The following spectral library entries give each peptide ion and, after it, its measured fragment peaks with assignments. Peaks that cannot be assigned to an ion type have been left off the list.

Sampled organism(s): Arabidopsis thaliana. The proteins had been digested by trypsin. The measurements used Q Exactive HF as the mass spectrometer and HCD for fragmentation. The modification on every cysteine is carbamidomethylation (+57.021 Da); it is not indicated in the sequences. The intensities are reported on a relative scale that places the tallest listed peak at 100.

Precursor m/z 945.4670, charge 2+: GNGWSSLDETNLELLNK
(129.102 22) y1-H2O
(130.086 5) y1-NH3
(147.113 26) y1
(159.092 71) immonium W
(172.071 17) b2
(216.114 8) internal GW-CO
(229.093 30) b3
(244.108 8) internal GW
(244.131 9) y2-NH3
(261.156 78) y2
(374.240 59) y3
(387.179 39) a4
(397.160 9) b4-H2O
(398.152 5) b4-NH3
(415.174 21) b4
(474.208 7) a5
(485.173 14) b5-NH3
(487.323 57) y4
(502.205 7) b5
(572.213 6) b6-NH3
(598.356 5) y5-H2O
(616.367 34) y5
(729.452 8) y6
(843.490 20) y7
(1073.579 28) y9
(1188.612 90) y10
(1301.702 36) y11
(1385.612 5) b13-H2O
(1388.721 59) y12
(1475.760 100) y13
How sure: high, 99%

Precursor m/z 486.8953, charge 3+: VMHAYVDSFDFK
(110.072 33) immonium H
(120.081 100) immonium F
(129.102 43) y1-H2O
(136.076 31) immonium Y
(147.114 15) y1
(269.107 9) internal MH
(294.180 53) y2
(368.177 14) b3
(409.209 11) y3
(439.214 39) b4
(556.274 12) y4
(574.282 11) a5
(602.276 38) b5
(643.308 12) y5
(758.329 27) y6
How sure: high, 99%